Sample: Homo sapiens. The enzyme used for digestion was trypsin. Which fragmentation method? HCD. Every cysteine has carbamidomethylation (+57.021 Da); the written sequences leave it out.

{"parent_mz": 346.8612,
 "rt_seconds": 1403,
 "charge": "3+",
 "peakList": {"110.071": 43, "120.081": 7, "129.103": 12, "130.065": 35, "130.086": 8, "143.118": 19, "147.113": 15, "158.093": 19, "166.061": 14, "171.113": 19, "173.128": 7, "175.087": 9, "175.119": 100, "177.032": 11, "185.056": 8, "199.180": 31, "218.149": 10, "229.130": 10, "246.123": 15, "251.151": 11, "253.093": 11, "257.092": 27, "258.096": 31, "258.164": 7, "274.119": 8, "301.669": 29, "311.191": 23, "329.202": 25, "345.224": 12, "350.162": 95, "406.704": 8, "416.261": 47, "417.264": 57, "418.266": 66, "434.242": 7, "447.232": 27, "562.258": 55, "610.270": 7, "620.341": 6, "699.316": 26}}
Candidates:
  LIIHDANSR | 0.99
Modified residues: none
Formula: C44H75N15O14
Precursor error: -0.0 ppm
Explained intensity: 44%
Backbone bonds with an ion: 5 of 8
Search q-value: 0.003
From protein: Sacsin (SACS, Q9NZJ4)
Taxon: Homo sapiens
Precursor neutral mass: 1037.562 Da
Assigned peaks:
Imm-H 110.07
y1-NH3+ 158.09
y1+ 175.12
a2+ 199.18
int(IH) 251.15
int(HD) 253.09
y6++ 350.16
y7++ 406.70
y4+ 447.23
y5+ 562.26
y6+ 699.32